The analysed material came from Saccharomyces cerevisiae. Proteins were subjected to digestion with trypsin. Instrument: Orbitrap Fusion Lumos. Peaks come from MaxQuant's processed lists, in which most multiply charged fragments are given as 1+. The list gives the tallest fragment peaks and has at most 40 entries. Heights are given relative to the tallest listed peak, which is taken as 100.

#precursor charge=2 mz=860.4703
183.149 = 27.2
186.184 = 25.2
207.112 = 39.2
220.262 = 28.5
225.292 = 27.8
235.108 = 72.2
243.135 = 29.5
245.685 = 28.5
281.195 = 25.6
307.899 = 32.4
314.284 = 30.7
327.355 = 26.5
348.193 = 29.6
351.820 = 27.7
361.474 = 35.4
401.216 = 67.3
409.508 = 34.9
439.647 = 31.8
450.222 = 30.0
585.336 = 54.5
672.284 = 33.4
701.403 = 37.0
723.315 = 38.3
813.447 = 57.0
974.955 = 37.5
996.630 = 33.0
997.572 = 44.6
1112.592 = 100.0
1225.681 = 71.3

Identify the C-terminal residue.
Arginine (R).

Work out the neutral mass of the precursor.
Result 1718.926 Da; calc: (m/z − 1.00728) × 2.

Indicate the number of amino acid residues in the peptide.
Its length is 15 residues.

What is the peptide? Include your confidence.
YALFLDALLDALPER
ID confidence: 99%

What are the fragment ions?
1112.592 = y10 | 235.108 = b2 | 1225.681 = y11 | 401.216 = y3 | 813.447 = y7 | 585.336 = y5 | 997.572 = y9 | 207.112 = a2 | 348.193 = b3

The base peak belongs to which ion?
Peak at m/z 1112.592, assigned y10: the last 10 residues (DALLDALPER), charge 1+.

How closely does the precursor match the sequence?
Calculated m/z 860.4694 implies an error of +1.0 ppm.

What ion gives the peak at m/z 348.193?
m/z 348.193: b3, the first 3 residues (YAL), charge 1+.